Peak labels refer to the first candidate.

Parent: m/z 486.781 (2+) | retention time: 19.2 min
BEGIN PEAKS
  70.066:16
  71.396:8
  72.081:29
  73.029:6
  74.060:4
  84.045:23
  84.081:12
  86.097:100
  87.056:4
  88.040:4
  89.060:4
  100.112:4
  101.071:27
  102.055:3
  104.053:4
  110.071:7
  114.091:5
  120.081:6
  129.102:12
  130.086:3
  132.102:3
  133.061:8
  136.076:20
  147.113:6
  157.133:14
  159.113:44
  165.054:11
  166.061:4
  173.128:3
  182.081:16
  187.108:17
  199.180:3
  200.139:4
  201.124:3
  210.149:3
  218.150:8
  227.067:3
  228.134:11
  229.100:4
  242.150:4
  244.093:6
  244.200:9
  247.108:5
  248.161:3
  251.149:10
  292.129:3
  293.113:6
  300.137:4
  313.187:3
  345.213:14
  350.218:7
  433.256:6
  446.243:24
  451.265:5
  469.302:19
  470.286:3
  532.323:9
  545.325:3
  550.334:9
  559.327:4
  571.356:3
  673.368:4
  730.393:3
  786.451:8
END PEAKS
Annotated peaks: imm(P) at 70.066; imm(V) at 72.081; imm(K-17) at 84.081; imm(L/I) at 86.097; imm(N) at 87.056; imm(M) at 104.053; y1-18 at 129.102; y1-17 at 130.086; y1 at 147.113; a2 at 159.113; b2 at 187.108; y2-18 at 200.139; y2-17 at 201.124; y2 at 218.150; LN internal at 228.134; PM internal at 229.100; PMA internal at 300.137; y4 at 446.243; y5 at 559.327; y6 at 673.368; y7 at 786.451
Interpretation: SVLNIPMAK (high, 99%)
Modified residues: none; Chemical formula: C43H77N11O12S; Monoisotopic mass: 971.5474 Da; Matched intensity: 50%; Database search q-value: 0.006; Protein match: Intermembrane lipid transfer protein VPS13A (VPS13A, Q96RL7); Position in protein: 1897-1905; Species: Homo sapiens; Neutral mass: 971.547 Da

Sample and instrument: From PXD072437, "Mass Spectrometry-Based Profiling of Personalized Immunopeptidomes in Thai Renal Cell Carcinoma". The sample analysed here came from Homo sapiens. Immunopeptidomes of renal cell carcinoma tumours from 13 patients were profiled to find tumour-specific HLA class I ligands and neoantigens. Patient exome sequencing gave personalised protein databases. Peptides were identified by database search and de novo sequencing, and each tumour's peptides were fractionated and run as a fraction series. Sample details: material: kidney tumour tissue; clinical group: renal cell carcinoma; extract: HLA class I immunopeptides (W6/32 immunoprecipitation); fraction: 3. A protease was not used on the sample before the peptides were measured. MS used: Q Exactive HF.